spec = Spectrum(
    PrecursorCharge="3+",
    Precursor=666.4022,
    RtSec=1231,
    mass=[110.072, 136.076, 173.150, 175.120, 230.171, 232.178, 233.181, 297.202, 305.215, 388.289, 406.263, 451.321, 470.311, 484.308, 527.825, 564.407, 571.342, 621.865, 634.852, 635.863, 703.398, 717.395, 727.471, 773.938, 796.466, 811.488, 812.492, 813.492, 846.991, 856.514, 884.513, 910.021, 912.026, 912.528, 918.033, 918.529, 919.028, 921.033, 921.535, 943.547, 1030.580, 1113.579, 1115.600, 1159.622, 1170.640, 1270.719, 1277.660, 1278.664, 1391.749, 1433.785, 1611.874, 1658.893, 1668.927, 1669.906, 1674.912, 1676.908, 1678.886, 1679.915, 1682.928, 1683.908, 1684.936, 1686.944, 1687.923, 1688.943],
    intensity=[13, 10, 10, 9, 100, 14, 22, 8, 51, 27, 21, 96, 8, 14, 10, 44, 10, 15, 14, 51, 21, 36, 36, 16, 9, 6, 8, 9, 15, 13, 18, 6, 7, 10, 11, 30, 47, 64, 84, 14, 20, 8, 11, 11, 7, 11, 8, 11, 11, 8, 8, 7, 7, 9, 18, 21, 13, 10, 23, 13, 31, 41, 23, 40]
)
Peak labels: y(1) = 451.32, y(2) = 564.41, y(3) = 727.47, y(4) = 856.51, y(5) = 943.55, y(6) = 1030.58, y(7) = 1159.62, y(8)++ = 796.47, b(1) = 406.26, b(3)++ = 484.31, b(4)++ = 527.83, b(5)++ = 571.34, b(6) = 1270.72, b(6)++ = 635.86, b(7) = 1433.79, b(7)++ = 717.40, b(8)++ = 773.94, imm. Y = 136.08, whole tag = 305.22
Candidate sequences:
1) [TMTpro]-TK[TMTpro]ESSEYLK[TMTpro] [high]
Mods: a TMTpro tag on the N-terminus, a TMTpro tag on K2 and a TMTpro tag on K9
Formula: C71[13C]21H152N14[15N]6O27
Monoisotopic mass: 1996.1662 Da
Precursor error: +9.3 ppm
Protein match: Clustered mitochondria protein homolog (Cluh, Q5SW19)
Residues: 1189-1197

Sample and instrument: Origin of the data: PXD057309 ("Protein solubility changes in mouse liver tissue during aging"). The sample material stems from Mus musculus. Sample conditions: run type: fraction series; material: liver; fraction: 48. The protease used was trypsin. How were the spectra acquired? On Orbitrap Exploris 480, using HCD.